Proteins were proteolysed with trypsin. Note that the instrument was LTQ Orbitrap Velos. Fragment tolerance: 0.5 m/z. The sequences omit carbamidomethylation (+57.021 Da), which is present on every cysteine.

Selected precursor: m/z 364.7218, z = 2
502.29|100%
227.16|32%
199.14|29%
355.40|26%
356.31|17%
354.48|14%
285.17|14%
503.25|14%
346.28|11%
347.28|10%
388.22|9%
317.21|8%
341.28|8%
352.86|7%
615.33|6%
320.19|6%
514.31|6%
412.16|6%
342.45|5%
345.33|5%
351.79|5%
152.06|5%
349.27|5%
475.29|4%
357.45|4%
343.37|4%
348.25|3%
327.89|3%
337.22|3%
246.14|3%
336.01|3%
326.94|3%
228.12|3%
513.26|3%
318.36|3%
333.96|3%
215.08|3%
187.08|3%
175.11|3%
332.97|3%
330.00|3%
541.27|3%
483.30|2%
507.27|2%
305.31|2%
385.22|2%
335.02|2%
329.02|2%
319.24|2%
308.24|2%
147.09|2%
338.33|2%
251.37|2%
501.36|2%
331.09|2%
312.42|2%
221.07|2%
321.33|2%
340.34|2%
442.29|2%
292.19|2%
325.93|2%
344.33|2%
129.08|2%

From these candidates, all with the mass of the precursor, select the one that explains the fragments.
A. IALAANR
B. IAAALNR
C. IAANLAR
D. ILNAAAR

Which one? D, ILNAAAR. Matched ions (b and y): 3 for A, 4 for B, 5 for C and 12 for D.

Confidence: 0.95
Ion assignments:
- 502.29: y5
- 227.16: b2
- 199.14: a2
- 503.25: y5+i
- 388.22: y4
- 317.21: y3
- 341.28: b3
- 615.33: y6
- 412.16: b4
- 246.14: y2
- 175.11: y1
- 483.30: b5